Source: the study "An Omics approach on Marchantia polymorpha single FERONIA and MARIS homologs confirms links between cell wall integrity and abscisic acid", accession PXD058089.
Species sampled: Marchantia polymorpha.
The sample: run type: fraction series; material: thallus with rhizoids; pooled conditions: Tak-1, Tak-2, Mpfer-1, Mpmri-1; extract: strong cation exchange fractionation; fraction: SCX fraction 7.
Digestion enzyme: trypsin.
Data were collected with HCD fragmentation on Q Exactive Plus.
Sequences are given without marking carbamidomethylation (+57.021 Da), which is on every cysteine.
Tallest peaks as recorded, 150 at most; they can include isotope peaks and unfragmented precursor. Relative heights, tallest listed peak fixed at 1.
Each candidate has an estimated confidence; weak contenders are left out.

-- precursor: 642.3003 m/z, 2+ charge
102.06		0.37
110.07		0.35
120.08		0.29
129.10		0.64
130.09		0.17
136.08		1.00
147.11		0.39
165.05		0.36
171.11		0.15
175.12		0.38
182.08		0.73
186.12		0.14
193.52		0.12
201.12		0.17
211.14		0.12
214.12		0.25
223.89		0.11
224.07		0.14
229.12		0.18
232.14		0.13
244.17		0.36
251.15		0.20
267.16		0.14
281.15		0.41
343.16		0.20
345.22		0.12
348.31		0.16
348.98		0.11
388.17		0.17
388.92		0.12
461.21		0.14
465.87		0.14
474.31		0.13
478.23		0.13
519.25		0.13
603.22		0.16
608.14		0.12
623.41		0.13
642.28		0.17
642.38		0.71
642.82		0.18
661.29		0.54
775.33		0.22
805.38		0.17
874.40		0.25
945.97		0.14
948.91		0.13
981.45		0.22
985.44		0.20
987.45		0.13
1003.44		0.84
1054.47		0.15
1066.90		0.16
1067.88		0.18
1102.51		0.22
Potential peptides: {"KGEQW[+31.9898]NVEVY": 0.85}
Precursor error: +2.4 ppm
Explained intensity: 38%
Backbone bonds with an ion: 6 of 9
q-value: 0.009
Protein match: Ferredoxin--NADP reductase, chloroplastic (AXG93_3612s1120, A0A176WBD1)
Residues the ladder does not order: K1-G2, E3-W5
Peaks accounted for: 102.06 -> imm(E) | 136.08 -> imm(Y) | 182.08 -> y(1) | 186.12 -> b(2) | 281.15 -> y(2) | 343.16 -> NVE internal | 388.17 -> b(6)²⁺ | 661.29 -> b(5) | 775.33 -> b(6) | 874.40 -> b(7) | 985.44 -> b(8)-H2O | 1003.44 -> b(8) | 1102.51 -> b(9)